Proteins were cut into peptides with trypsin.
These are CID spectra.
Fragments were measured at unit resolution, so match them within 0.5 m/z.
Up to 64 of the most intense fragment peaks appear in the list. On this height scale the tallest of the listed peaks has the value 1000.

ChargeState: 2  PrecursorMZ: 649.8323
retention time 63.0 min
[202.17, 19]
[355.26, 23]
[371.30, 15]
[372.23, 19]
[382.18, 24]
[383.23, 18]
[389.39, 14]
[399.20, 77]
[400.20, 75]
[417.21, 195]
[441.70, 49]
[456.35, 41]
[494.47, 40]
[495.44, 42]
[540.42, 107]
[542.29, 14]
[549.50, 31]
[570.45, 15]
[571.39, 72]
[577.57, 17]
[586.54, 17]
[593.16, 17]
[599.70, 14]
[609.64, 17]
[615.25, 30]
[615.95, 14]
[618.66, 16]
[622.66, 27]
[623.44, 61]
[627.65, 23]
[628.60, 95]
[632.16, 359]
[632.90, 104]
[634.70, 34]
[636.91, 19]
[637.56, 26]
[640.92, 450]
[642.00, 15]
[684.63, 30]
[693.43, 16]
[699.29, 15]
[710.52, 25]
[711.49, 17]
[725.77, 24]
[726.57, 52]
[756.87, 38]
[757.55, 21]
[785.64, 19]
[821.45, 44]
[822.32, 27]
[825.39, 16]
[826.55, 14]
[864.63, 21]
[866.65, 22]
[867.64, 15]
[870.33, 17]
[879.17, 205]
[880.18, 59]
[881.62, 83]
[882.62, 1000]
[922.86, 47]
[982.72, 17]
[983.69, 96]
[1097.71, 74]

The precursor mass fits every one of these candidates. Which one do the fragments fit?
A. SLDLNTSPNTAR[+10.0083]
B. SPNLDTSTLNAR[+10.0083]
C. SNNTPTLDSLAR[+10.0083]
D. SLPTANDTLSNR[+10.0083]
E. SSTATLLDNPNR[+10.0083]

The answer is C. For the b and y ions, the match counts are 4 for A, 1 for B, 12 for C, 3 for D and 0 for E.

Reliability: confident
Assigned peaks:
y4	456.35
y5	571.39
y6	684.63
y8	882.62
y9	983.69
y10	1097.71
y10(2+)	549.50
b4	417.21
b6	615.25
y8-H2O	864.63
y10-H2O(2+)	540.42
b4-H2O	399.20
b7-H2O	710.52
p-H2O(2+)	640.92